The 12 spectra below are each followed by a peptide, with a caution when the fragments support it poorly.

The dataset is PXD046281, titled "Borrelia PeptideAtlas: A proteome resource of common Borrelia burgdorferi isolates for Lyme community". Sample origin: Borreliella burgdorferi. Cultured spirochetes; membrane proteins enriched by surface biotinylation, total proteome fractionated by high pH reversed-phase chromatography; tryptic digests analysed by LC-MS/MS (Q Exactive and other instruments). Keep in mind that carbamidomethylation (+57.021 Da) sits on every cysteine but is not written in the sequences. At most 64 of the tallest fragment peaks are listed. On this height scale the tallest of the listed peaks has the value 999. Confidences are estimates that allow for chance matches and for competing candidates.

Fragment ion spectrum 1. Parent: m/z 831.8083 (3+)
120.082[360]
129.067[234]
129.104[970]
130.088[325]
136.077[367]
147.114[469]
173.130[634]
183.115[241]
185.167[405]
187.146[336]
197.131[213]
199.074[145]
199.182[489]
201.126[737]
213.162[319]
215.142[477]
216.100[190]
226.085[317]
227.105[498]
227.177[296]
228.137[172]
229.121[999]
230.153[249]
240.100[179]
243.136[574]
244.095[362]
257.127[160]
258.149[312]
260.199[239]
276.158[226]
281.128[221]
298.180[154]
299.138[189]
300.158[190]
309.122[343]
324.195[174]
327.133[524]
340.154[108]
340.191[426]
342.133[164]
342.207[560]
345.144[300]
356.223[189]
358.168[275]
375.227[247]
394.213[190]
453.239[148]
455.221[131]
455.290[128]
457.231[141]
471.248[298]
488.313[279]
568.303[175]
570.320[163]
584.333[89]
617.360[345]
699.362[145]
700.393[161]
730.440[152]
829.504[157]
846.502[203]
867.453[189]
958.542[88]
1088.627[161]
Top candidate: no confident match

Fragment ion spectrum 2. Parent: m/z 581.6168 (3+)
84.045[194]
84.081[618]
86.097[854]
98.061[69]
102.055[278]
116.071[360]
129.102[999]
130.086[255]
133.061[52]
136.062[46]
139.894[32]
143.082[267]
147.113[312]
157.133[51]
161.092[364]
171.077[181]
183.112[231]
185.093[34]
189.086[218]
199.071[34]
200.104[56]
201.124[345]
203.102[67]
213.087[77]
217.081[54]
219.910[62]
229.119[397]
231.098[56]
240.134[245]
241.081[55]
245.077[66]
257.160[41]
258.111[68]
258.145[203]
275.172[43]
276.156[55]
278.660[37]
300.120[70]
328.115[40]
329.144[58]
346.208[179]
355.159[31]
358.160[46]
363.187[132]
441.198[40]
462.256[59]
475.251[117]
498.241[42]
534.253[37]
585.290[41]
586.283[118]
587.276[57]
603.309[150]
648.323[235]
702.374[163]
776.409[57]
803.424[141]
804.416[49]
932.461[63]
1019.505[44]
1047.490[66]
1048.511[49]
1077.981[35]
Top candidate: unassigned

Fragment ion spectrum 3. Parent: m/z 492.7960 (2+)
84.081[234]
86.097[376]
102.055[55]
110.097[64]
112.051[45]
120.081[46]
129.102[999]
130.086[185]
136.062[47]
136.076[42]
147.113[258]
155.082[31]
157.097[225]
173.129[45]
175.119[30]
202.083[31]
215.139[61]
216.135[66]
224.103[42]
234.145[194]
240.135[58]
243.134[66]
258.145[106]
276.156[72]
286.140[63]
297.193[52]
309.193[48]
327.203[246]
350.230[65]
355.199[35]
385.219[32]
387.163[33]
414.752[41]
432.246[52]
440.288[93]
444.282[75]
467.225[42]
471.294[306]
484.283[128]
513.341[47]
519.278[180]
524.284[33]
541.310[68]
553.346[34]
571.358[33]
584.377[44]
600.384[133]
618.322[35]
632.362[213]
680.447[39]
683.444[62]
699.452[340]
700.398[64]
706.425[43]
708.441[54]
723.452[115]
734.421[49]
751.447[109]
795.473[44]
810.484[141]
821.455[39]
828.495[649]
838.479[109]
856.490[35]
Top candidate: (+42.01)-IEVRPISK with an M+1 precursor - strong
PTMs: acetylation on the N-terminus | Formula: C44H78N12O13
Peak labels:
| m/z | ion |
|---|---|
| 147.113 | y1 |
| 234.145 | y2 |
| 444.282 | y4 |
| 600.384 | y5 |
| 699.452 | y6 |
| 350.230 | y6 2+ |
| 828.495 | y7 |
| 414.752 | y7 2+ |
| 129.102 | y1-H2O |
| 130.086 | y1-NH3 |
| 216.135 | y2-H2O |
| 810.484 | y7-H2O |
| 385.219 | internal-EVR |
| 84.081 | immonium K-NH3 |
| 86.097 | immonium L/I |
| 102.055 | immonium E |

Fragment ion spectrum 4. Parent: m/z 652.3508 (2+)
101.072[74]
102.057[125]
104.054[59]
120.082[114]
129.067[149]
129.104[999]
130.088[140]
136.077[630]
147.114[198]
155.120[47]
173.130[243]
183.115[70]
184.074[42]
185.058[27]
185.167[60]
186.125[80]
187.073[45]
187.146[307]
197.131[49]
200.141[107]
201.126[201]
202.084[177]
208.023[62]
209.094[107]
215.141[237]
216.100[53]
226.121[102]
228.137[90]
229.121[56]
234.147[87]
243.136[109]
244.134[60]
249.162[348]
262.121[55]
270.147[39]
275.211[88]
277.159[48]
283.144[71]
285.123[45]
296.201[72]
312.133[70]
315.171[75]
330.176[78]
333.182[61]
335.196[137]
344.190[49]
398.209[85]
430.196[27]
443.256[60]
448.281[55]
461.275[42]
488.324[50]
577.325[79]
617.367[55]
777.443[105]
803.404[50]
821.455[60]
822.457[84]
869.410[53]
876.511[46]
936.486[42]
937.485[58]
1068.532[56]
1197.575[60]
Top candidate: no reliable match

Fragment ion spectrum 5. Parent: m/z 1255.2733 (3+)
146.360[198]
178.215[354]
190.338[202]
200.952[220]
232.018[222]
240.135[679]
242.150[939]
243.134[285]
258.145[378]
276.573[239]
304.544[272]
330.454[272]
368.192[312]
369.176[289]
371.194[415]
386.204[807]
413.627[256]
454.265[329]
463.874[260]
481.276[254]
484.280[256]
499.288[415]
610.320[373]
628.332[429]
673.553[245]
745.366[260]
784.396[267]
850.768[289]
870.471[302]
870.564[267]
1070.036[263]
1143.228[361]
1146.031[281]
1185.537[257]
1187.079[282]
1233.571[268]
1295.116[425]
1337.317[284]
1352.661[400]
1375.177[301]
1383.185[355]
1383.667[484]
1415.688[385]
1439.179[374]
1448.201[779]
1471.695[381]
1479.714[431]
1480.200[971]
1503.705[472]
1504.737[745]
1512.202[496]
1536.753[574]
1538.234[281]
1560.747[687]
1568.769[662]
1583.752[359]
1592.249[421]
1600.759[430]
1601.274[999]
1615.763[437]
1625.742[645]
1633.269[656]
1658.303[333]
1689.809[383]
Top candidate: no peptide assigned

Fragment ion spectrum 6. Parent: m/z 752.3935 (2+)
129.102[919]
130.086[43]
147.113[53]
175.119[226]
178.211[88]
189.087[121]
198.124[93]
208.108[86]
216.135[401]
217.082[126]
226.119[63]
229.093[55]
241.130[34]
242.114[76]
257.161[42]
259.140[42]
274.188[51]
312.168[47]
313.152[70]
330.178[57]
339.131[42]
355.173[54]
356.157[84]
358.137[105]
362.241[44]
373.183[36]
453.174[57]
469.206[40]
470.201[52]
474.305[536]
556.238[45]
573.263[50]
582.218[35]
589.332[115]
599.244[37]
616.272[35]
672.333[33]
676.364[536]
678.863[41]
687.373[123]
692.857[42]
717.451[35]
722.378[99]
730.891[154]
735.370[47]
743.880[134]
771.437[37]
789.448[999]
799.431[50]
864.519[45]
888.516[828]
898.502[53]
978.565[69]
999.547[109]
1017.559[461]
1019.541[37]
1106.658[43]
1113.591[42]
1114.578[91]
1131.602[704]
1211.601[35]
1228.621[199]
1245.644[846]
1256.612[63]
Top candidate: (+42.01)-SKNNEVLSDSLVR with an M+1 precursor - very strong
PTMs: acetylation on the N-terminus | Formula: C62H107N19O24
Peak labels:
| m/z | ion |
|---|---|
| 175.119 | y1 |
| 274.188 | y2 |
| 474.305 | y4 |
| 589.332 | y5 |
| 676.364 | y6 |
| 789.448 | y7 |
| 888.516 | y8 |
| 1017.559 | y9 |
| 1131.602 | y10 |
| 1245.644 | y11 |
| 687.373 | y12 2+ |
| 257.161 | y2-NH3 |
| 771.437 | y7-H2O |
| 999.547 | y9-H2O |
| 1113.591 | y10-H2O |
| 1114.578 | y10-NH3 |
| 1228.621 | y11-NH3 |
| 678.863 | y12-NH3 2+ |
| 469.206 | b4-NH3 |
| 1211.601 | b11-H2O |
| 229.093 | internal-NN |
| 358.137 | internal-NNE |

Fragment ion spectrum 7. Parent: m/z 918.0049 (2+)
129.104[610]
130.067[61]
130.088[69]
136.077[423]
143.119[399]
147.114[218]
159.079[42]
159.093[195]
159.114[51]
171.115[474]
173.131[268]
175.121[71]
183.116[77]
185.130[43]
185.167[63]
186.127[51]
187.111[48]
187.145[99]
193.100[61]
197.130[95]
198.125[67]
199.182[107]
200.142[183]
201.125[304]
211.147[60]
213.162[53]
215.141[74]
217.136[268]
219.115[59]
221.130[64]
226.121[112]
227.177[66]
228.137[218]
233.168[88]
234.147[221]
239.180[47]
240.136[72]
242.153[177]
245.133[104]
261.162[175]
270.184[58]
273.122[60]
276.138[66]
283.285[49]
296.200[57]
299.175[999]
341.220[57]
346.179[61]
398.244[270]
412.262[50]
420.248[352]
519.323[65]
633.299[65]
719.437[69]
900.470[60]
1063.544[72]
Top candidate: GIQVLFLDNDSLVSVSK with an M+1 precursor - strong
PTMs: none | Formula: C82H136N20O27
Peak labels:
| m/z | ion |
|---|---|
| 147.114 | y1 |
| 234.147 | y2 |
| 420.248 | y4 |
| 519.323 | y5 |
| 719.437 | y7 |
| 1063.544 | y10 |
| 171.115 | b2 |
| 299.175 | b3 |
| 398.244 | b4 |
| 129.104 | y1-H2O |
| 130.088 | y1-NH3 |
| 143.119 | a2 |
| 341.220 | internal-IQV |

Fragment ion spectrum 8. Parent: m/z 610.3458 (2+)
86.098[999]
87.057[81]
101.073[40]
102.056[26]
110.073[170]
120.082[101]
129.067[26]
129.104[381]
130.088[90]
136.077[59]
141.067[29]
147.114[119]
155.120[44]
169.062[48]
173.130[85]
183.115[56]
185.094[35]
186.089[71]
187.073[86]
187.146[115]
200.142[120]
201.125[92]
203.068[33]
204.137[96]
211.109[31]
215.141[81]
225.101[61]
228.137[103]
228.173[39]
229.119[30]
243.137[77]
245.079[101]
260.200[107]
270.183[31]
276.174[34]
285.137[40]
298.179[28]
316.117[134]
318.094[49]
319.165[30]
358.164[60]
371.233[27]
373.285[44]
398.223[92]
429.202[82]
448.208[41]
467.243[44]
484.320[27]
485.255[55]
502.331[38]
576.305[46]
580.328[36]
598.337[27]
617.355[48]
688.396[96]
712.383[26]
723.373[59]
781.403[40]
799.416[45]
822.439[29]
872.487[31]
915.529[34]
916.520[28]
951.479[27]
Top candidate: LKVFN(+0.98)DELLK - moderate; alternatively LKVFNDELLK with an M+1 precursor - very weak
Peak labels, taking the likeliest candidate:
| m/z | ion |
|---|---|
| 147.114 | y1 |
| 260.200 | y2 |
| 373.285 | y3 |
| 502.331 | y4 |
| 617.355 | y5 |
| 129.104 | y1-H2O |
| 130.088 | y1-NH3 |
| 484.320 | y4-H2O |
| 358.164 | internal-DEL |
| 86.098 | immonium L/I |
| 102.056 | immonium E |
| 120.082 | immonium F |

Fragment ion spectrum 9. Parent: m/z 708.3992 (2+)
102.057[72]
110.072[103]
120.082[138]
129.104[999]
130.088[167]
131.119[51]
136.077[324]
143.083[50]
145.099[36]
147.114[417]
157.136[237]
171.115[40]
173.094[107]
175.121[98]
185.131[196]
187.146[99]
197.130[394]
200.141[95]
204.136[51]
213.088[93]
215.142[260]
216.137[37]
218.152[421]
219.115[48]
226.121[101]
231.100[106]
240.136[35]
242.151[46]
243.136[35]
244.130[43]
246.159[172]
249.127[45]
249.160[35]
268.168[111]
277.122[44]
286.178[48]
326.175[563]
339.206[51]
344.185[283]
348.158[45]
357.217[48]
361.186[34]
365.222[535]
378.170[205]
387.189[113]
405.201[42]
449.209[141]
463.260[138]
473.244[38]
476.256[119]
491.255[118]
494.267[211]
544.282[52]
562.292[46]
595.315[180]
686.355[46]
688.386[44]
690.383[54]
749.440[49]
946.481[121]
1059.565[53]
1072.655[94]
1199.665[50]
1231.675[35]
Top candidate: none found

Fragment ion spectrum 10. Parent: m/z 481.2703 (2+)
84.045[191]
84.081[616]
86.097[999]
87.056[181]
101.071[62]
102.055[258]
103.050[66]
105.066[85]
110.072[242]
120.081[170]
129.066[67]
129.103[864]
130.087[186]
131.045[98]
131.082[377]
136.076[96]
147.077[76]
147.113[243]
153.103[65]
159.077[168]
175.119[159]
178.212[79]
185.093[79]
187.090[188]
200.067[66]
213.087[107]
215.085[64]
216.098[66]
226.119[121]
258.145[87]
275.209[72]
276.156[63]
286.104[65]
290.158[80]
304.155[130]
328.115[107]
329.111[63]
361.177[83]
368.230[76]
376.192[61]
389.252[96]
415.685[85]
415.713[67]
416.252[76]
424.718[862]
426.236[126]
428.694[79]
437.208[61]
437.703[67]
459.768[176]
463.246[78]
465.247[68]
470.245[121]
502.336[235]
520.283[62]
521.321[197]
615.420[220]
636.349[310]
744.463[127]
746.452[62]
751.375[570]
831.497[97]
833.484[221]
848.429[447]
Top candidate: (+42.01)-SSEILNKK with an M+1 precursor - strong
PTMs: acetylation on the N-terminus | Formula: C41H73N11O15
Peak labels:
| m/z | ion |
|---|---|
| 147.113 | y1 |
| 275.209 | y2 |
| 389.252 | y3 |
| 502.336 | y4 |
| 615.420 | y5 |
| 744.463 | y6 |
| 831.497 | y7 |
| 416.252 | y7 2+ |
| 129.103 | y1-H2O |
| 130.087 | y1-NH3 |
| 328.115 | b3-H2O |
| 102.055 | a1 |
| 84.045 | immonium E-H2O |
| 84.081 | immonium K-NH3 |
| 86.097 | immonium L/I |
| 87.056 | immonium N |

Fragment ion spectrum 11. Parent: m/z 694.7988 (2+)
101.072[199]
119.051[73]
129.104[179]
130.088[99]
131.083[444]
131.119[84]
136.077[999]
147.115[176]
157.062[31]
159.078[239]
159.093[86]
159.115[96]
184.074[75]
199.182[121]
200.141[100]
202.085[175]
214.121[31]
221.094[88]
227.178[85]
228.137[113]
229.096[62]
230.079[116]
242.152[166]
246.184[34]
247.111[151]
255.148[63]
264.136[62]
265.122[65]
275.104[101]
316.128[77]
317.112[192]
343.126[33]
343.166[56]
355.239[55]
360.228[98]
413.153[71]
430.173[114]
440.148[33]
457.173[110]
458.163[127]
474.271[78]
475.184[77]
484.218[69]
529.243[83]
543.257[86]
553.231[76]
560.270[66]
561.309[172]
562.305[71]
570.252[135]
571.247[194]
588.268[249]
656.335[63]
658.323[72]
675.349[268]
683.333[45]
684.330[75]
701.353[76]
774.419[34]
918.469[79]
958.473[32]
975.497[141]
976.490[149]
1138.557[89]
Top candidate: (+42.01)-QY(+79.97)GGSVNSNNVK - very strong
PTMs: acetylation on the N-terminus and phosphorylation on Y2 | Formula: C54H86N17O24P
Peak labels:
| m/z | ion |
|---|---|
| 147.115 | y1 |
| 246.184 | y2 |
| 360.228 | y3 |
| 474.271 | y4 |
| 561.309 | y5 |
| 675.349 | y6 |
| 774.419 | y7 |
| 918.469 | y9 |
| 975.497 | y10 |
| 129.104 | y1-H2O |
| 130.088 | y1-NH3 |
| 658.323 | y6-NH3 |
| 958.473 | y10-NH3 |
| 184.074 | internal-GGS-H2O |
| 202.085 | internal-GGS |
| 316.128 | internal-NSN |
| 430.173 | internal-NSNN |
| 101.072 | immonium Q |
| 136.077 | immonium Y |
| 562.305 | y5 isotope |
| 976.490 | y10 isotope |

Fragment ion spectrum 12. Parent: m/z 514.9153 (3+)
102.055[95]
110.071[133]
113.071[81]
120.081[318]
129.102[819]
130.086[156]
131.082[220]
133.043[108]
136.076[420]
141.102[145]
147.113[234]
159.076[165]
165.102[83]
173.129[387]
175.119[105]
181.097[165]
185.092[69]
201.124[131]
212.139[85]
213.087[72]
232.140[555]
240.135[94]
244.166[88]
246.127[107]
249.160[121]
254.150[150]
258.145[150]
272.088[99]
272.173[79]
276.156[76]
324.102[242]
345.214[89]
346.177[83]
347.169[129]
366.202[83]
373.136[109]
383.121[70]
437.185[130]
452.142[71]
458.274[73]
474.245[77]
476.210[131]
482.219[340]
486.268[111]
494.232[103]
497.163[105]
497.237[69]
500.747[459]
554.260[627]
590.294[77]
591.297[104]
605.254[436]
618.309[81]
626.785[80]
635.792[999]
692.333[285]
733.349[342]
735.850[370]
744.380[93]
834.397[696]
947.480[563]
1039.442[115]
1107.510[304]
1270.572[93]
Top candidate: no confident match